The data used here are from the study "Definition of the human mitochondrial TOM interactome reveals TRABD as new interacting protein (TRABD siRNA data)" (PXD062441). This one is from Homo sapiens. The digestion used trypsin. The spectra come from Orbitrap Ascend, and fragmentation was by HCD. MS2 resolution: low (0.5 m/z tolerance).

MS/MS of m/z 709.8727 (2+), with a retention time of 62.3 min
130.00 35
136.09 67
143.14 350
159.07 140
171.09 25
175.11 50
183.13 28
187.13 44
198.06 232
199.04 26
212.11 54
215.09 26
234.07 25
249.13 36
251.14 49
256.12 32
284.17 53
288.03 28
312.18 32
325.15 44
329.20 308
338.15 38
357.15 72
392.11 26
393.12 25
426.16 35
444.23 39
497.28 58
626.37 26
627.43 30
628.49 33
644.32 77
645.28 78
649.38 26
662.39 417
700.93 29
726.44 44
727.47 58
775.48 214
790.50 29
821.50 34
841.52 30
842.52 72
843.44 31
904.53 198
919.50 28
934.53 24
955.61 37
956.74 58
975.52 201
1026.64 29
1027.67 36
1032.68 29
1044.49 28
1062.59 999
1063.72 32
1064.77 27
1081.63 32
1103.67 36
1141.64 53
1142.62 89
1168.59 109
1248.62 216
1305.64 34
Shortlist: {"[Carbamidomethyl]-LWSAEIPNLYR": "more likely than not, 80%"}
Assignments: Y immonium at 136.09; a1 at 143.14; W immonium at 159.07; b1 at 171.09; y1 at 175.11; a2 at 329.20; y2 at 338.15; b2 at 357.15; b3-H2O at 426.16; b3 at 444.23; b4-H2O at 497.28; b5-H2O at 626.37; b5 at 644.32; y5-NH3 at 645.28; y5 at 662.39; precursor-H2O(2+) at 700.93; y6 at 775.48; y7 at 904.53; y8 at 975.52; y9-H2O at 1044.49; y9 at 1062.59; b9 at 1081.63; y10 at 1248.62